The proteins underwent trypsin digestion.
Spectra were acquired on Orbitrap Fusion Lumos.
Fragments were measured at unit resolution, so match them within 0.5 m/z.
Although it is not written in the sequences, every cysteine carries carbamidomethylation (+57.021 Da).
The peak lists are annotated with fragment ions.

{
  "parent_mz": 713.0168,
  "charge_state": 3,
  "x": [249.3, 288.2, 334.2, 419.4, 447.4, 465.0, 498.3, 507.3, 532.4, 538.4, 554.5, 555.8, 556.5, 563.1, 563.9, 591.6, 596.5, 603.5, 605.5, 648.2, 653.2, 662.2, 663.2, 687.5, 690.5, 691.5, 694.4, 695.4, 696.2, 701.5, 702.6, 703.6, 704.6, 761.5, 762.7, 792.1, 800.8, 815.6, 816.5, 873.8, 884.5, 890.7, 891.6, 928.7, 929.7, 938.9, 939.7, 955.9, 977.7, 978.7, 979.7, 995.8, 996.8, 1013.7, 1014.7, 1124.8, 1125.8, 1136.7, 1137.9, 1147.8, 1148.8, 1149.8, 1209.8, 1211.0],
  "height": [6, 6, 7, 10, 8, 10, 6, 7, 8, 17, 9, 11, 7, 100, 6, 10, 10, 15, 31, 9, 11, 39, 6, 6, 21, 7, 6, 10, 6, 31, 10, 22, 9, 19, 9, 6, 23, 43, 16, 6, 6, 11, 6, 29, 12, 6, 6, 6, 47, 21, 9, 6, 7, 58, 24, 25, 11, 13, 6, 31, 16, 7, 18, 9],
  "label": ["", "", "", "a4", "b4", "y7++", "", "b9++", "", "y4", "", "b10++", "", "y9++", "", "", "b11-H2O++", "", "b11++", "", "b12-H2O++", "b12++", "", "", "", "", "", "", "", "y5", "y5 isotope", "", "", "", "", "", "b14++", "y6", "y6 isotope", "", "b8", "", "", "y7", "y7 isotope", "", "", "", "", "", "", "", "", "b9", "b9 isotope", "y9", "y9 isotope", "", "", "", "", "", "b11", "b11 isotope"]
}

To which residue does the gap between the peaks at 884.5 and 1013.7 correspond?
It works out to 129.2, which fits glutamate (E) (residue mass 129.0).

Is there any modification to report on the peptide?
Modifications to report: none.

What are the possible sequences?
LDAFHAQTEPVINYYNNK - 99%

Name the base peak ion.
m/z 563.1, ion y9++, the last 9 residues (PVINYYNNK), charge 2+.